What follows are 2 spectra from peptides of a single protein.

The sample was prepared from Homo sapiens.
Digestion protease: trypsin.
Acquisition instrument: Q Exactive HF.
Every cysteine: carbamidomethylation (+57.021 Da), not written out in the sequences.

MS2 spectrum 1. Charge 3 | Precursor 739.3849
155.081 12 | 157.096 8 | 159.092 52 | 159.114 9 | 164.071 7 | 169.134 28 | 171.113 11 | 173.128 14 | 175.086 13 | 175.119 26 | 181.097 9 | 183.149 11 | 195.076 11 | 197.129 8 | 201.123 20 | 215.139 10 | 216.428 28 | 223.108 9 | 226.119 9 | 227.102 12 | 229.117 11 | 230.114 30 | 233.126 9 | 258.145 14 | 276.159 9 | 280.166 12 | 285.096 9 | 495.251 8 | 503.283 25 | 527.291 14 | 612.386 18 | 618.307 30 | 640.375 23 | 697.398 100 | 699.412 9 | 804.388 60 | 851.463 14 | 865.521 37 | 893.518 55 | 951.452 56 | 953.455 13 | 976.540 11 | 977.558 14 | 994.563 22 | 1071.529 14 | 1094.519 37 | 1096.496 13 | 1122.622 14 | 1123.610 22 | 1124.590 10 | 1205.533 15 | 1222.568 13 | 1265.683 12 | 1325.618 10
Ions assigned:
| m/z | ion |
|---|---|
| 503.28 | y4 |
| 618.31 | y5 +D |
| 804.39 | y6 +W |
| 951.45 | y7 +F |
| 1094.52 | y8 +E(+14.02) |
| 1222.57 | y9 +Q |
| 527.29 | b4 |
| 640.38 | b5 +L |
| 697.40 | b6 +G |
| 893.52 | b8 +PV |
| 994.56 | b9 +T |
| 1122.62 | b10 +Q |
| 1265.68 | b11 +E(+14.02) |
| 258.15 | y2-H2O |
| 1205.53 | y9-NH3 |
| 865.52 | a8 |
| 155.08 | internal-GP |
| 169.13 | internal-PV-CO |
| 171.11 | internal-LG |
| 173.13 | internal-VT-CO |
| 197.13 | internal-PV |
| 201.12 | internal-VT |
| 230.11 | internal-TQ |
| 159.09 | W immonium |
Suggested sequence: LREQLGPVTQE(+14.02)FWDNLEK (prob. 0.90)

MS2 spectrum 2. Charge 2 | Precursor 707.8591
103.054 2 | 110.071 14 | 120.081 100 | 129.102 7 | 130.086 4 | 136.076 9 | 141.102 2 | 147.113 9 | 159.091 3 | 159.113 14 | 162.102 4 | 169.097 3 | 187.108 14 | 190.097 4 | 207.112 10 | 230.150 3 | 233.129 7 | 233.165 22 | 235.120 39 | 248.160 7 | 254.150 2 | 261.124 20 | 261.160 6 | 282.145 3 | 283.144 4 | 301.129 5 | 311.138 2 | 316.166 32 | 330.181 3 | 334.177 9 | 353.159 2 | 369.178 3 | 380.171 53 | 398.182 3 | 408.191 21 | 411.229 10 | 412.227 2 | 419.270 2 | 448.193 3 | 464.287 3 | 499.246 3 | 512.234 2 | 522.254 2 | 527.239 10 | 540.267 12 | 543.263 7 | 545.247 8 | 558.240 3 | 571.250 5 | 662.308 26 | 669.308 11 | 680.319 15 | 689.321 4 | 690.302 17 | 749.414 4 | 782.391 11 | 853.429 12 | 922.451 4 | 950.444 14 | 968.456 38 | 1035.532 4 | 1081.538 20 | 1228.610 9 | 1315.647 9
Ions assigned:
| m/z | ion |
|---|---|
| 147.11 | y1 +K |
| 248.16 | y2 +T |
| 411.23 | y3 +Y |
| 540.27 | y4 +E |
| 669.31 | y5 +E |
| 782.39 | y6 +L |
| 853.43 | y7 +A |
| 968.46 | y8 +S(+27.99) |
| 1081.54 | y9 +L |
| 1228.61 | y10 +F |
| 1315.65 | y11 +S |
| 187.11 | b2 +VS |
| 334.18 | b3 +F |
| 129.10 | y1-H2O |
| 130.09 | y1-NH3 |
| 230.15 | y2-H2O |
| 522.25 | y4-H2O |
| 950.44 | y8-H2O |
| 169.10 | b2-H2O |
| 316.17 | b3-H2O |
| 159.11 | a2 |
| 233.17 | internal-FL-CO |
| 261.16 | internal-FL |
| 120.08 | F immonium |
| 136.08 | Y immonium |
Suggested sequence: VSFLS(+27.99)ALEEYTK (prob. 0.90)

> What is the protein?
Apolipoprotein A-I (APOA1, P02647).

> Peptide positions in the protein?
LREQLGPVTQEFWDNLEK (84-101), VSFLSALEEYTK (251-262).

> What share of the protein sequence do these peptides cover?
Of 267 residues, they cover 30 (11%).